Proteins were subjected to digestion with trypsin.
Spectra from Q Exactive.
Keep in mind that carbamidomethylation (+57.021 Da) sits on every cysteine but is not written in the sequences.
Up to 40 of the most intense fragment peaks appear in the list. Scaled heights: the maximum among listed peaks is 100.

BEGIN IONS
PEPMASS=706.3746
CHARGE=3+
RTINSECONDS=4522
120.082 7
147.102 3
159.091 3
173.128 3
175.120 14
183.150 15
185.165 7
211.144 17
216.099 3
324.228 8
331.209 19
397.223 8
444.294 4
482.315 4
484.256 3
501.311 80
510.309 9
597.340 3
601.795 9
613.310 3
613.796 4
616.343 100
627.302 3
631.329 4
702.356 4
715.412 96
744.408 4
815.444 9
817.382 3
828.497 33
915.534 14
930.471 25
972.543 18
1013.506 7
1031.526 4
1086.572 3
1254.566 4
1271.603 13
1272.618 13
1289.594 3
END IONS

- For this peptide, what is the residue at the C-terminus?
  Arginine, i.e. R.

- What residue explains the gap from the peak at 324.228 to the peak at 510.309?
  The two peaks differ by 186.081; this matches tryptophan (W), residue mass 186.079.

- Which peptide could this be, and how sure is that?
  1) LPIWSFADTNGSLVDGLGVR (confidence 99%)

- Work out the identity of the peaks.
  {"y1": 175.120, "y3": 331.209, "y4": 444.294, "y5": 501.311, "y6": 616.343, "y7": 715.412, "y8": 828.497, "y9": 915.534, "y10": 972.543, "b2": 211.144, "b3": 324.228, "b4": 510.309, "b5": 597.340, "b6": 744.408, "b7": 815.444, "b8": 930.471, "b9": 1031.526, "b9-H2O": 1013.506, "b12-H2O": 1271.603, "a2": 183.150, "a4": 482.315, "TN internal": 216.099, "PIW internal": 397.223, "PIWS internal": 484.256, "PIWSF internal": 631.329, "immonium F": 120.082, "immonium W": 159.091}